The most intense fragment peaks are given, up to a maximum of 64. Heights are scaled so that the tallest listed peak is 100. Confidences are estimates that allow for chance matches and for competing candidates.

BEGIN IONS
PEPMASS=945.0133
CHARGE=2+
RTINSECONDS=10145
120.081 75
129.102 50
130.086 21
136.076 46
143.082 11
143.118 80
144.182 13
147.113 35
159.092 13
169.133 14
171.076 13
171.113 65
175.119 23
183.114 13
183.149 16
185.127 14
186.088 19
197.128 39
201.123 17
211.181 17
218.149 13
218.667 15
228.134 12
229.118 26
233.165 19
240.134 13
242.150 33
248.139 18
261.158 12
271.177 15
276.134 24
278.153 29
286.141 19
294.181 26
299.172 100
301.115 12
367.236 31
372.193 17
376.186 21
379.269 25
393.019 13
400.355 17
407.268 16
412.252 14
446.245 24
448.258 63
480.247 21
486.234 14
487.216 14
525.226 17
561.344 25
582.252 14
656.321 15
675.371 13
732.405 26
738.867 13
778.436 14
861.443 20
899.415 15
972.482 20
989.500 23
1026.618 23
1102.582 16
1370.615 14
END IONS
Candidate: GLQFLDLIQEGNIGLMK (0.99)
Molecular formula: C85H141N21O25S
Monoisotopic mass: 1888.0128 Da
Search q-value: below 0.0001
Protein's organism: Proteus mirabilis
Explained peaks: y1 147.113, y2 278.153, y4 448.258, y5 561.344, y7 732.405, y8 861.443, y9 989.500, y10 1102.582, b2 171.113, b3 299.172, b4 446.245, y1-H2O 129.102, y1-NH3 130.086, y9-NH3 972.482, a2 143.118, a3 271.177, int. LD-CO 201.123, int. NI 228.134, int. LD 229.118, int. FL-CO 233.165, int. LQ 242.150, int. QF-CO 248.139, int. FL 261.158, int. QF 276.134, int. EGN 301.115, int. FLD 376.186, F immonium 120.081

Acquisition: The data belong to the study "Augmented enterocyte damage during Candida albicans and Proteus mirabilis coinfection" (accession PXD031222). Organisms in this study: Candida albicans and Proteus mirabilis HI4320. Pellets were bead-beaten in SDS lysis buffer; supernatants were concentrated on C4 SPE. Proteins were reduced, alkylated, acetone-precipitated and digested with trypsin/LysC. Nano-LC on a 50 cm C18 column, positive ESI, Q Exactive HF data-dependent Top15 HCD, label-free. Sample details: strain: HI4320; medium: KBM cell culture medium; treatment: none (unconditioned medium); time: 5 h. Digestion was done with trypsin. Instrument for these spectra: Q Exactive HF.